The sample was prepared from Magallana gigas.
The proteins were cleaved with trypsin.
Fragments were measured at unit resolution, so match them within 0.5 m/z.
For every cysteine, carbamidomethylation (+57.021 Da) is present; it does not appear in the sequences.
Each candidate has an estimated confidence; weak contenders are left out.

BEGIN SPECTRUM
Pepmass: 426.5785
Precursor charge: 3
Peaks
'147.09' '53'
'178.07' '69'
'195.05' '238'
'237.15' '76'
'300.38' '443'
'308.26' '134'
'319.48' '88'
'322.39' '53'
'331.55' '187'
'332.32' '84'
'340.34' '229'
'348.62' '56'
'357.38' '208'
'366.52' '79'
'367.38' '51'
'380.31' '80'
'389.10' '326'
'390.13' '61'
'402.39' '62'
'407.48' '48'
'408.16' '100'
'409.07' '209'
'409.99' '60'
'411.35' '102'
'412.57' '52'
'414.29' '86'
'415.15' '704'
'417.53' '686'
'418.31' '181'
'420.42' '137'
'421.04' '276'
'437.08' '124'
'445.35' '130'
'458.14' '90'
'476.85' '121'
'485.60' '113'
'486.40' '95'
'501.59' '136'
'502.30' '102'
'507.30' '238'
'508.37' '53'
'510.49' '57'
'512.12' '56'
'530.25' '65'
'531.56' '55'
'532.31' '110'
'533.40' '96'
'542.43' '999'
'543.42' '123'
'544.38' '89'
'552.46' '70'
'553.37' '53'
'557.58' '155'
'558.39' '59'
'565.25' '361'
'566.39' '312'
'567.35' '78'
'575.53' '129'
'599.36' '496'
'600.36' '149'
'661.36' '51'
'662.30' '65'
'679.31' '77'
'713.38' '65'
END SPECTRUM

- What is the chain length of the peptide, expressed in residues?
  It has 11 residues.

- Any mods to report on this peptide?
  No, nothing to report.

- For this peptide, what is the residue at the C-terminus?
  K, lysine.

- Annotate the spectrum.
  y(1) +K	147.09
y(3) +LE	389.10
y(4) +L	502.30
y(5) +P	599.36
y(5)^2	300.38
y(6) +N	713.38
y(6)^2	357.38
y(8)^2 +EK	485.60
y(9)^2 +I	542.43
b(2) +GH	195.05
b(3) +I	308.26
b(4) +E	437.08
b(5) +K	565.25
b(6) +N	679.31
b(6)^2	340.34
b(8)^2 +PL	445.35
y(3) 13C	390.13
y(5) 13C	600.36

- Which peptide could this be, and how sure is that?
  GHIEKNPLLEK (confident, 99%)

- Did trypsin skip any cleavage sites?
  1 altogether: after K5.

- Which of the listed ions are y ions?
  y1, y3, y4, y5, y6, y8 and y9.

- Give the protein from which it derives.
  60S acidic ribosomal protein P0 (CGI_10010682, K1QWX2), residues 67 to 77.

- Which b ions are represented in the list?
  b2, b3, b4, b5, b6 and b8.